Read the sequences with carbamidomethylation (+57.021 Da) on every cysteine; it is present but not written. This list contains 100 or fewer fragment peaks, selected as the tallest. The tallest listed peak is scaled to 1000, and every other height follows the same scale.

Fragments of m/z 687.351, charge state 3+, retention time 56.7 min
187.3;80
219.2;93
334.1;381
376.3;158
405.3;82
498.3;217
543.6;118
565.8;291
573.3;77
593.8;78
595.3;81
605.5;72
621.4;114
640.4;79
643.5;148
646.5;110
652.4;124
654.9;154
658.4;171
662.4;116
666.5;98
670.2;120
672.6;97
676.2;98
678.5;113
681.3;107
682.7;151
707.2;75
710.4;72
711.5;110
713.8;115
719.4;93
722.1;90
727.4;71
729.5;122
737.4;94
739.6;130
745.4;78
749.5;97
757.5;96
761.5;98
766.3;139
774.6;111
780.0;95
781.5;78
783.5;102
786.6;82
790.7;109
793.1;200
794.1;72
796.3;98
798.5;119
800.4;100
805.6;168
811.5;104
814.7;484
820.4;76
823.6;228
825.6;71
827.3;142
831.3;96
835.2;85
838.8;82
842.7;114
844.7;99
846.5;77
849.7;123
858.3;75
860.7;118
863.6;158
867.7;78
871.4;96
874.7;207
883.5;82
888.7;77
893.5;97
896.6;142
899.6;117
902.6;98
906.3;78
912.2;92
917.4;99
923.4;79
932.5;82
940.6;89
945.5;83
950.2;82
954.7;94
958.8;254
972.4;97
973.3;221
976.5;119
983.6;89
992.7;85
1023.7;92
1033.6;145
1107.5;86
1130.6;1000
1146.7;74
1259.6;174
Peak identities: y5 (710.4) | y8 +PLL (1033.6) | y9 +P (1130.6) | y9²⁺ (565.8) | y10 +E (1259.6) | y12²⁺ +TL (737.4) | y14²⁺ +PG (814.7) | b2 +SM (219.2) | b3 +D (334.1) | b13²⁺ (676.2) | a4 (405.3)
Proposed peptide: SMDVPGTLEPPLLEDYKR (99%)
Species: Pogona vitticeps | Precursor neutral mass: 2059.031 Da

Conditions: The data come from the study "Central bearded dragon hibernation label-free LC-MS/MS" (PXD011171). Sample origin: Pogona vitticeps. The peptides result from digestion with trypsin. For these measurements the instrument was Orbitrap Fusion Lumos. Expect fragment mass errors of up to 0.5 m/z.